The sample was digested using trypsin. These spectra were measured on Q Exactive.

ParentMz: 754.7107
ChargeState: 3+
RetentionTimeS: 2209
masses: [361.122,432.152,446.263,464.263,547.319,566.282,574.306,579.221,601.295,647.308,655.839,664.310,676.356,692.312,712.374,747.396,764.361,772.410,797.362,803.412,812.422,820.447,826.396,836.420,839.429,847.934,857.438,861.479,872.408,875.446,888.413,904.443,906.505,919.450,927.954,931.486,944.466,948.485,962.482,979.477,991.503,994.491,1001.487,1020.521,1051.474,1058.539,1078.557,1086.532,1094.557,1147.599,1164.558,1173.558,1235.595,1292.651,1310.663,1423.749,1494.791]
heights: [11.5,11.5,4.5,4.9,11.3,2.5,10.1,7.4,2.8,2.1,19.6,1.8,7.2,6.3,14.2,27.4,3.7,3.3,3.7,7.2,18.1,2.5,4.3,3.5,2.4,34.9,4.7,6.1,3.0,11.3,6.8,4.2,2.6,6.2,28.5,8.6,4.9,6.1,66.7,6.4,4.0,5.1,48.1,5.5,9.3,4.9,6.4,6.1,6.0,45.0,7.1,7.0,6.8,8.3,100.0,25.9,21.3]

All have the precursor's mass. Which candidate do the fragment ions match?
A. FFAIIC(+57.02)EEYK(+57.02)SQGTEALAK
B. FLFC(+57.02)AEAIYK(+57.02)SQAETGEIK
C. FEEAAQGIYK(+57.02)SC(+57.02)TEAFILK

The peptide is FLFC(+57.02)AEAIYK(+57.02)SQAETGEIK (B). Matched b and y ions per candidate: 0 for A, 17 for B and 0 for C.

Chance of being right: 90%
Fragment assignments:
446.263 y4
547.319 y5
676.356 y6
747.396 y7
875.446 y8
962.482 y9
1147.599 y10
574.306 y10++
1310.663 y11
655.839 y11++
1423.749 y12
712.374 y12++
1494.791 y13
812.422 y14++
847.934 y15++
927.954 y16++
1001.487 y17++
857.438 y8-H2O
944.466 y9-H2O
1292.651 y11-H2O
803.412 y14-H2O++
839.429 y15-NH3++
919.450 y16-NH3++
361.122 internal-C(+57.02)AE